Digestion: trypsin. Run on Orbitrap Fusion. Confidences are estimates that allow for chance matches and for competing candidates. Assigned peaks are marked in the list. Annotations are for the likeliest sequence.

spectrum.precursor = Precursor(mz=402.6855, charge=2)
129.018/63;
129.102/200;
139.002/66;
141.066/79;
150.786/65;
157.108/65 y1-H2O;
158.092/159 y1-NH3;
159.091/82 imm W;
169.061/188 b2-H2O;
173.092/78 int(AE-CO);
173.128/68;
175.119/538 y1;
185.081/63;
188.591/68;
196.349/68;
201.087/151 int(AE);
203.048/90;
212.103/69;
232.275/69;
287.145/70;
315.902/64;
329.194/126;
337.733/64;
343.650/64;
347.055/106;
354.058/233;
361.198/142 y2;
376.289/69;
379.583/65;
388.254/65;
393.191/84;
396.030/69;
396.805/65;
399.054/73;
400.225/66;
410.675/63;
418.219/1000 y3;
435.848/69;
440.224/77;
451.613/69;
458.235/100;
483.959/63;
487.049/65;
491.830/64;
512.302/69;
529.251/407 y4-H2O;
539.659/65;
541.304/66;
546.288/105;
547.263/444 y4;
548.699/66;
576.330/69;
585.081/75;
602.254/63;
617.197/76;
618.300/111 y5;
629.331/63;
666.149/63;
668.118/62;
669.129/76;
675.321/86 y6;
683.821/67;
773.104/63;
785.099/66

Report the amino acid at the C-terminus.
Residue: arginine (R).

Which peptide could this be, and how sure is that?
EGAEGWR
ID confidence: almost certain

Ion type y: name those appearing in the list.
y1, y2, y3, y4, y5 and y6.

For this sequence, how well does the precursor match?
The m/z should be 402.6854 in theory, so the error is +0.3 ppm.

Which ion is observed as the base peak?
The peak at m/z 418.219 comes from y3, that is, the last 3 residues (GWR), charge 1+.